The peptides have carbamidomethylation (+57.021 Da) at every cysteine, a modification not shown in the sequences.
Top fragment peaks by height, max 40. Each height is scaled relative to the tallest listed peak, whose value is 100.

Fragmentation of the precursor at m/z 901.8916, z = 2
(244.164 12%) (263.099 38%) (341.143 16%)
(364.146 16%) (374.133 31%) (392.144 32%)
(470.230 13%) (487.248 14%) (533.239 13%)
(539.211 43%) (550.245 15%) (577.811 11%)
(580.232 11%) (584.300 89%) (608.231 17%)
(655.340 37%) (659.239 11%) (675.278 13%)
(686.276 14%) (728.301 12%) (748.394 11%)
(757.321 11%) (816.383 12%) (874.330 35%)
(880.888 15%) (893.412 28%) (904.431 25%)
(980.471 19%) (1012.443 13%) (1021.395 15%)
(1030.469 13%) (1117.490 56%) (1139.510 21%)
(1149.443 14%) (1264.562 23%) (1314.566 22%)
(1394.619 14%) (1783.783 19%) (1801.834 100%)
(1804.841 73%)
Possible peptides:
- FN[Deamidated]EFFSQSCAPGADPK [probable, 95%]
Modified residues: deamidation on N2 | Chemical formula: C80H111N19O27S | Monoisotopic mass: 1801.7618 Da | Matched intensity: 45% | Bonds covered: 8 of 15 | Protein match: Lactotransferrin (Ltf, P08071) | Organism: Mus musculus | Measured neutral mass: 1801.769 Da
Assignments: 244.164 [y2] | 263.099 [b2] | 341.143 [internal PGAD] | 364.146 [a3] | 374.133 [b3-H2O] | 392.144 [b3] | 487.248 [y5] | 539.211 [b4] | 550.245 [y11-H2O++] | 584.300 [y6] | 655.340 [y7] | 686.276 [b5] | 1012.443 [y10-H2O] | 1117.490 [y11] | 1264.562 [y12]

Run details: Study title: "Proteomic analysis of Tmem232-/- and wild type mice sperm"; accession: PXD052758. In terms of species, the sample is from Mus musculus. Recorded for this sample: material: sperm from caudal epididymis; time: 8 weeks old; multiplexed genotypes: Tmem232 knockout and wild type. The protease here was trypsin. Recorded on timsTOF Pro. Note that fragments of known charge are reported as if singly charged.